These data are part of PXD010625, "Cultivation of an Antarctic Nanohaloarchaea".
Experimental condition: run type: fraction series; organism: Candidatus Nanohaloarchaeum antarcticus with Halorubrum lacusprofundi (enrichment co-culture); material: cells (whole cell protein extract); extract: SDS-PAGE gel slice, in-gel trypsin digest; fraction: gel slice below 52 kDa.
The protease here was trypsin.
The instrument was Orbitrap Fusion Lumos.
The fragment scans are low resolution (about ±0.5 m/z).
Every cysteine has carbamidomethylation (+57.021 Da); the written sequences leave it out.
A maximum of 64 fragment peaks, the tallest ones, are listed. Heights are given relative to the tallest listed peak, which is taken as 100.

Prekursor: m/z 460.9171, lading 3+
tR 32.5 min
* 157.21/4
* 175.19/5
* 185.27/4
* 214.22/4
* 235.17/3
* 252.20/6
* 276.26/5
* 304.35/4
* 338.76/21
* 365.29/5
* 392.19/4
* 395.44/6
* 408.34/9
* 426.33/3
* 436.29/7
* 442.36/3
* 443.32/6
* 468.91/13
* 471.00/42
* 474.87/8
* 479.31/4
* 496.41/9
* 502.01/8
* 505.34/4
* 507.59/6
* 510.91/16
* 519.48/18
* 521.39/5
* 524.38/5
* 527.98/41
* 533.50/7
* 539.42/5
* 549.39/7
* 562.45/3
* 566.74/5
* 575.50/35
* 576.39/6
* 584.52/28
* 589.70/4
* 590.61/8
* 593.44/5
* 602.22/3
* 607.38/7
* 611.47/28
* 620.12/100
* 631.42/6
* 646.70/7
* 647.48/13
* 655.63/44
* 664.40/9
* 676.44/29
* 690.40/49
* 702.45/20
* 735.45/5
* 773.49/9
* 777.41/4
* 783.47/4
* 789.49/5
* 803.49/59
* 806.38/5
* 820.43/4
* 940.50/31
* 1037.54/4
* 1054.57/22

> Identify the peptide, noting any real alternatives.
AAALNHLDIWTR
Confidence in the match: 0.99
Other possibilities: none

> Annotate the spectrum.
* 620.12 = y10^2+
* 803.49 = y6
* 690.40 = y5
* 655.63 = y11^2+
* 471.00 = y7^2+
* 527.98 = y8^2+
* 575.50 = y4
* 940.50 = y7
* 584.52 = y9^2+
* 1054.57 = y8
* 576.39 = y4 M+1
* 806.38 = b8
* 276.26 = y2
* 175.19 = y1
* 157.21 = y1-H2O
* 214.22 = b3
* 1037.54 = y8-NH3

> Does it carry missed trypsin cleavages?
None.

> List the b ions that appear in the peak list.
b3 and b8.